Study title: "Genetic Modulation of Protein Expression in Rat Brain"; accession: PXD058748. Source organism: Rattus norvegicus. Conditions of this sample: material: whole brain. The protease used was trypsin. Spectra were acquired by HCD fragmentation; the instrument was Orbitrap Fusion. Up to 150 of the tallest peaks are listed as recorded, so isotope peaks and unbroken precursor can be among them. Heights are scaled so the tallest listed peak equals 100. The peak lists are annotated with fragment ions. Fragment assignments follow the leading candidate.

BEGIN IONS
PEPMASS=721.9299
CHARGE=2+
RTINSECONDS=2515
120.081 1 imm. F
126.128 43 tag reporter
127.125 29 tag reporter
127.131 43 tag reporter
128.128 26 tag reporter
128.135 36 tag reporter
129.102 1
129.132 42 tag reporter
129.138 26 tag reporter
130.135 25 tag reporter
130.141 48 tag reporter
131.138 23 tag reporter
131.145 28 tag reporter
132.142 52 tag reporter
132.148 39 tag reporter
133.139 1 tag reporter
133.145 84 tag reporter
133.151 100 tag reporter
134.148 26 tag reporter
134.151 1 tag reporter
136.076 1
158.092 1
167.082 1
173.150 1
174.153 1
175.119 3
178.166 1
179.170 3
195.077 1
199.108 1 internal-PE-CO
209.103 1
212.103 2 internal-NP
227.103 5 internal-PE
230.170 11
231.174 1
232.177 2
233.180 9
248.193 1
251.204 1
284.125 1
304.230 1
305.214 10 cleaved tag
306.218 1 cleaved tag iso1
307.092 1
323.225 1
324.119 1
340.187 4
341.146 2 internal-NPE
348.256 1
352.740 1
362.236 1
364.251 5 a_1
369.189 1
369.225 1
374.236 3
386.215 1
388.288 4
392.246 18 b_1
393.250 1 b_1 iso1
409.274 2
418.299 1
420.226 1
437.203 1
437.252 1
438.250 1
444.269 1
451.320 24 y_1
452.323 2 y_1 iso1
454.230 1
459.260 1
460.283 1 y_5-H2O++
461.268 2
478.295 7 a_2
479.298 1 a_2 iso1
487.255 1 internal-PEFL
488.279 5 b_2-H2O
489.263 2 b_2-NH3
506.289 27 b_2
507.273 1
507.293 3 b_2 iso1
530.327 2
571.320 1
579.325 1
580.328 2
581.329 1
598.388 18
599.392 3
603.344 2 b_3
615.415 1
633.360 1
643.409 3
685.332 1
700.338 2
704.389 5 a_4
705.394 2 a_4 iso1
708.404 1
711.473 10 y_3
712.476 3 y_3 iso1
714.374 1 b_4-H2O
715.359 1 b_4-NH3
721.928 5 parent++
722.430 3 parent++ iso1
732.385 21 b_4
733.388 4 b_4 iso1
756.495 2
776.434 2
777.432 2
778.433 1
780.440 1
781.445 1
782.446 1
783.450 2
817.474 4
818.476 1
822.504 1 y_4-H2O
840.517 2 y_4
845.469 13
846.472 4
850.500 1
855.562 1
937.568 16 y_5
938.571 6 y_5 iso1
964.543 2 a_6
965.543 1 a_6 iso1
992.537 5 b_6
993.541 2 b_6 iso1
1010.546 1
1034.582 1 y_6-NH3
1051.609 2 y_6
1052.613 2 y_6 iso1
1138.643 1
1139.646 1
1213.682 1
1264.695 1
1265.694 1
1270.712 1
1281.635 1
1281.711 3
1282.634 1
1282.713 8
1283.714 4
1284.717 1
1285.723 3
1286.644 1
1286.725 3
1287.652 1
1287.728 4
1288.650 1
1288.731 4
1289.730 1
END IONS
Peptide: [TMTpro]-SNPEFLK[TMTpro] (prob. 65%); or [TMTpro]-NSPELFK[TMTpro] (prob. 10%); or something unlisted (prob. 25%)
Observed mass: 1441.845 Da